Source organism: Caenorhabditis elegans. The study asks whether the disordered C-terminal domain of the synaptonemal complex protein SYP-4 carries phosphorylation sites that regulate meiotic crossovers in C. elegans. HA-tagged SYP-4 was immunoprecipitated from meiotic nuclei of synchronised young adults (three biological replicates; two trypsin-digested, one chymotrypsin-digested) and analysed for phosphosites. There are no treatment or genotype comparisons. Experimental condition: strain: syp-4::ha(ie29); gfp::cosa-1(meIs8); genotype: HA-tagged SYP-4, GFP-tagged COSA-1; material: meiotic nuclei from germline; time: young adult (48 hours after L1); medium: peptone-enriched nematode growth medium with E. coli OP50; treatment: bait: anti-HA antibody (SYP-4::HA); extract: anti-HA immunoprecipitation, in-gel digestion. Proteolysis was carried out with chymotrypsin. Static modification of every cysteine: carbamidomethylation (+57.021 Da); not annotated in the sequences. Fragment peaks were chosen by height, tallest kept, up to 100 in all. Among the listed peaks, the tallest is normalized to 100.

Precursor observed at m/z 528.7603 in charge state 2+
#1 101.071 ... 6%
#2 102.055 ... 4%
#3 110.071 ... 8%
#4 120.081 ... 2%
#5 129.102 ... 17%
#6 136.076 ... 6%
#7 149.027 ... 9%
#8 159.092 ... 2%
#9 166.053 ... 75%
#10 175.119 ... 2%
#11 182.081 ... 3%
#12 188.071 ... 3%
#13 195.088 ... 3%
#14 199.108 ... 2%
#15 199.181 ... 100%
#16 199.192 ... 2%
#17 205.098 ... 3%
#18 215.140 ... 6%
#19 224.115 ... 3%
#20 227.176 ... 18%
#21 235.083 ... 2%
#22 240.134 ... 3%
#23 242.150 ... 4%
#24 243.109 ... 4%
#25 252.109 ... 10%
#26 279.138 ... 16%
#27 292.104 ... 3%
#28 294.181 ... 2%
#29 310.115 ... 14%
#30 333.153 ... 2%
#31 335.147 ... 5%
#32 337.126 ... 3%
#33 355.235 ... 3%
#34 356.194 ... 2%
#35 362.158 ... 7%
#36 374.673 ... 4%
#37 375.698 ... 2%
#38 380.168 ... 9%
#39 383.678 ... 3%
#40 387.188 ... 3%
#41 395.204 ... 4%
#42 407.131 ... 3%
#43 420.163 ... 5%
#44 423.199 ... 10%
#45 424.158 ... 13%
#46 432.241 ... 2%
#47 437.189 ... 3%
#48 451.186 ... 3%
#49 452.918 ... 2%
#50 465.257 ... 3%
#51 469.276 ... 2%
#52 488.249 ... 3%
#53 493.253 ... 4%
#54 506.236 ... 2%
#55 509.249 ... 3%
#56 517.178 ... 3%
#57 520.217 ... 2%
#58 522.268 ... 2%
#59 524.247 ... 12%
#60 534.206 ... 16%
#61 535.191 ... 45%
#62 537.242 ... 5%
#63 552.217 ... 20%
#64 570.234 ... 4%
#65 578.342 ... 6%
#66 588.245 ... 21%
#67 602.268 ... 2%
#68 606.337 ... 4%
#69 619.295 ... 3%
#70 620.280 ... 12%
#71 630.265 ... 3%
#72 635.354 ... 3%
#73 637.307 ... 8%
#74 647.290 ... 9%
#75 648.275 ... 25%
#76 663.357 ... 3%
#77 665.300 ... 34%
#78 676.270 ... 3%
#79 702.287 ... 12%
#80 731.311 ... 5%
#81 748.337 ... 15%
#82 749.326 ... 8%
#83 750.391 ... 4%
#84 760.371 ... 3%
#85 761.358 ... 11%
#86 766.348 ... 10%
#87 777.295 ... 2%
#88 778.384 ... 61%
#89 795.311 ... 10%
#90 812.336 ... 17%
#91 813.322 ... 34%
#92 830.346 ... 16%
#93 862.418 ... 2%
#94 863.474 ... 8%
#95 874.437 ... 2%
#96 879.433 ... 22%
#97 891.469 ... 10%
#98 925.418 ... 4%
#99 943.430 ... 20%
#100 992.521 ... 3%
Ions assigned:
immonium Q: 101.071
y1-CH4SO: 102.055
immonium H: 110.071
y1: 166.053
HG internal: 195.088
a2: 199.181
y2-CH4SO: 215.140
NH-CO internal: 224.115
b2: 227.176
IQ internal: 242.150
QN internal: 243.109
NH internal: 252.109
y2: 279.138
HGD internal: 310.115
b3: 355.235
IQN internal: 356.194
QNH internal: 380.168
y4-CH4SO: 387.188
HGDI internal: 423.199
NHGD internal: 424.158
QNHG internal: 437.189
y4: 451.186
b4: 469.276
IQNH internal: 493.253
y5-CH4SO: 524.247
y5-H2O: 570.234
a5: 578.342
y5: 588.245
b5: 606.337
b6: 663.357
y6: 702.287
a7: 750.391
b7-H2O: 760.371
b7-NH3: 761.358
y7-CH4SO: 766.348
b7: 778.384
y7-H2O: 812.336
y7-NH3: 813.322
y7: 830.346
a8: 863.474
b8-NH3: 874.437
y8-CH4SO: 879.433
b8: 891.469
y8-H2O: 925.418
y8: 943.430
Hits:
  IIQNHGDIM[+15.9949], probability 99%
Chemical formula: C44H73N13O15S; Calculated monoisotopic mass: 1055.5070 Da; Mass error: -0.9 ppm; Share of listed intensity explained: 63%; Bonds covered: 8 of 8; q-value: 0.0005; Protein: Translocating chain-associated membrane protein (tram-1, Q9XXK7); Specificity: one end was not made by the enzyme; Residues whose order the peaks leave open: none